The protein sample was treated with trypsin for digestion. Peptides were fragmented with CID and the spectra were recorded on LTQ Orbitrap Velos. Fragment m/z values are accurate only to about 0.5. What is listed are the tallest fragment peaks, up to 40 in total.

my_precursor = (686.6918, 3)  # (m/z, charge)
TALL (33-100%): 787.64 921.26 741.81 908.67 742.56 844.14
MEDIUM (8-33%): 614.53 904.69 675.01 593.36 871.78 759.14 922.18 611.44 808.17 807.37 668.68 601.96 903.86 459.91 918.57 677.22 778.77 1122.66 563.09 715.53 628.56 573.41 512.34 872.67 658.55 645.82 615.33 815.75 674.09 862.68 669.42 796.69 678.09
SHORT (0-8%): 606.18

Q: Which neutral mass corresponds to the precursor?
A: Multiplying (m/z − 1.00728) by 3 gives a neutral mass of 2057.054 Da.

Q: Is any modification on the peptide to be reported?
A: Yes (oxidation on M17).

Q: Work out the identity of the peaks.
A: [(459.91, "y_8^2"), (593.36, "y_5"), (601.96, "y_10^2"), (606.18, "y_16^3"), (658.55, "y_11^2"), (675.01, "b_12-H2O^2"), (715.53, "y_12^2"), (759.14, "y_13^2"), (787.64, "y_14^2"), (844.14, "y_15^2"), (908.67, "y_16^2"), (918.57, "y_8")]

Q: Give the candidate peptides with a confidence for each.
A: {"EIEIGSNLRQPEVSIAM(+15.99)R": 0.99}